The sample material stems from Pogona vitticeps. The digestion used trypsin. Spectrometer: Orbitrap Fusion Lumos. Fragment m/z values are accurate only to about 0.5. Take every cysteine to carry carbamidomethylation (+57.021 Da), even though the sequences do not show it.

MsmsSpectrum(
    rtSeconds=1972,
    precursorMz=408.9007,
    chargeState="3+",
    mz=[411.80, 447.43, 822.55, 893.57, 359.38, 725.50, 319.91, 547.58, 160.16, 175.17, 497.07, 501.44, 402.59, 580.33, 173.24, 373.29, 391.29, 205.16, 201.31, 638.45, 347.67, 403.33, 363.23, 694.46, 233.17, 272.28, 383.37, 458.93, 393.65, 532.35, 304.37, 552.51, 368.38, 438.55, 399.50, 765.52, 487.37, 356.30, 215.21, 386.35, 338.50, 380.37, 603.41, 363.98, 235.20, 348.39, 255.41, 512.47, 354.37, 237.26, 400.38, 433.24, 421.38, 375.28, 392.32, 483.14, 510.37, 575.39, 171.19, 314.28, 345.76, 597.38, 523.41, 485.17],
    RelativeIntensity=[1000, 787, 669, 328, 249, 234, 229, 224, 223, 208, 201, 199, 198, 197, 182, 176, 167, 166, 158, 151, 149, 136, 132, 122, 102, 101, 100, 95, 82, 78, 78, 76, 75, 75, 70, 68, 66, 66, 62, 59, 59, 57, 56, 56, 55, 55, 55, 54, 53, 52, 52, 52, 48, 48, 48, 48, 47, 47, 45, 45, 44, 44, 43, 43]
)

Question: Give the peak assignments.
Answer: 501.44 -> y4; 638.45 -> y5 +H; 319.91 -> y5++; 725.50 -> y6 +S; 822.55 -> y7 +P; 411.80 -> y7++; 893.57 -> y8 +A; 447.43 -> y8++; 497.07 -> y9++ +V; 547.58 -> y10++ +T; 233.17 -> b2 +MT; 215.21 -> b2-H2O; 314.28 -> b3-H2O; 205.16 -> a2; 375.28 -> a4

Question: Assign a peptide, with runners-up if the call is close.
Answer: MTVAPSHVVRK, 0.99

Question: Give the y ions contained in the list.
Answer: y4, y5, y6, y7, y8, y9 and y10.

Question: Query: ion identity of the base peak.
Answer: The peak at m/z 411.80 belongs to y7++, i.e. the last 7 residues (PSHVVRK), charge 2+.